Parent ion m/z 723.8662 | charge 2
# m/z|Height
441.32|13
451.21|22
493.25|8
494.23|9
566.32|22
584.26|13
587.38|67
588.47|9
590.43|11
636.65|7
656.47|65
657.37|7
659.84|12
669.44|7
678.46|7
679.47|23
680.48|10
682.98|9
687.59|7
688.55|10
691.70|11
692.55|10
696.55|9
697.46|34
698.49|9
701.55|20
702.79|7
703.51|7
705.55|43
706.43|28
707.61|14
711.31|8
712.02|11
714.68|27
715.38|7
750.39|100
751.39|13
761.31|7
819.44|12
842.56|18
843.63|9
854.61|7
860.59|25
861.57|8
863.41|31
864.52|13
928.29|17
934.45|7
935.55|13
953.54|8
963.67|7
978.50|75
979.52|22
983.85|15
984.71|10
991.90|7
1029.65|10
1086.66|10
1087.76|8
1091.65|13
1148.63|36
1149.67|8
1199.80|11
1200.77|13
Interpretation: GAGLGLDIYPDAER
Match confidence: confident
Mods: none
Molecular formula: C63H99N17O22
Calculated mass: 1445.7151 Da
Error: +1.9 ppm
Source protein: Alanine--glyoxylate aminotransferase family protein (JK351_16705, A0A8T5C449)
Position in protein: 269-282
Measured neutral mass: 1445.718 Da
Order not shown by the fragments: G1-L4, P10-R14
Fragment matches:
a6	441.32
b7-H2O	566.32
b7	584.26
y5	587.38
y5 13C	588.47
a8	669.44
b8-H2O	679.47
b8-H2O 13C	680.48
b8	697.46
b8 13C	698.49
y6	750.39
y6 13C	751.39
b9-H2O	842.56
b9-H2O 13C	843.63
b9	860.59
b9 13C	861.57
y7	863.41
y7 13C	864.52
y8	978.50
y8 13C	979.52
y9	1091.65
y10	1148.63
y10 13C	1149.67

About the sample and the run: Organism of origin: Haloferax volcanii. The study characterises the small RNA s479 of the halophilic archaeon Haloferax volcanii by comparing a s479 deletion strain with the wild type. Triplicate cultures of each strain were split into cytosolic and membrane fractions, and each fraction was analysed by label-free GeLC-MS/MS to find proteins under s479 control. Sample details: strain: H66; genotype: wild type; material: cells; extract: cytosolic fraction; medium: Hv-Ca medium with uracil; time: exponential phase (OD650 0.6-0.74). Protein digestion was performed with trypsin. Fragment spectra were generated by CID and measured on LTQ Orbitrap Velos. MS2 resolution: low (0.5 m/z tolerance).